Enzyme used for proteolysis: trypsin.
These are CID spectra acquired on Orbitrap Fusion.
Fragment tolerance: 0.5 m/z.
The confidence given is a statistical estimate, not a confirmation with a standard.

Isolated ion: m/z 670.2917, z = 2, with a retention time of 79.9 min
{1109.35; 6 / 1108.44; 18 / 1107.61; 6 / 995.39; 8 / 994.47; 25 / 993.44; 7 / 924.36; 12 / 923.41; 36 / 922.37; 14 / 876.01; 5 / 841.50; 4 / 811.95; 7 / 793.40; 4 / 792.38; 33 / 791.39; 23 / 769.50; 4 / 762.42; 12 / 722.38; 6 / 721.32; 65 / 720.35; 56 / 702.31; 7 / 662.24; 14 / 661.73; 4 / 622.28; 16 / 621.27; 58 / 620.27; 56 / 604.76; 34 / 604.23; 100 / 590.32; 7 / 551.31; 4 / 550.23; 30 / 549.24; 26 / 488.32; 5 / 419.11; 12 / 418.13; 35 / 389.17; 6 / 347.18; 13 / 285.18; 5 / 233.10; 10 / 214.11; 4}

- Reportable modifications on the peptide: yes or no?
  None.

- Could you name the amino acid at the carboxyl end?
  D, aspartate.

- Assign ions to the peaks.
  604.23 = b5-NH3; 621.27 = b5; 620.27 = y6; 720.35 = b6; 418.13 = y4; 549.24 = y5; 791.39 = b7; 622.28 = b5 M+1; 922.37 = b8; 662.24 = precursor-NH3++; 347.18 = y3; 419.11 = y4 M+1; 233.10 = y2; 993.44 = b9; 1107.61 = b10; 488.32 = b4-H2O

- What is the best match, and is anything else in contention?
    FTEQDVAMANVD (confidence 0.99)

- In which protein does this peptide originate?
  KOW domain-containing protein (AB1Y20_018822, A0AB34JSG5), residues 134 to 145.

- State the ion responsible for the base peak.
  The ion b5-NH3 accounts for m/z 604.23: the first 5 residues (FTEQD), charge 1+ after loss of ammonia.

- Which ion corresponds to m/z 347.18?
  Peak at m/z 347.18, assigned y3: the last 3 residues (NVD), charge 1+.

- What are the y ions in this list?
  y2, y3, y4, y5 and y6.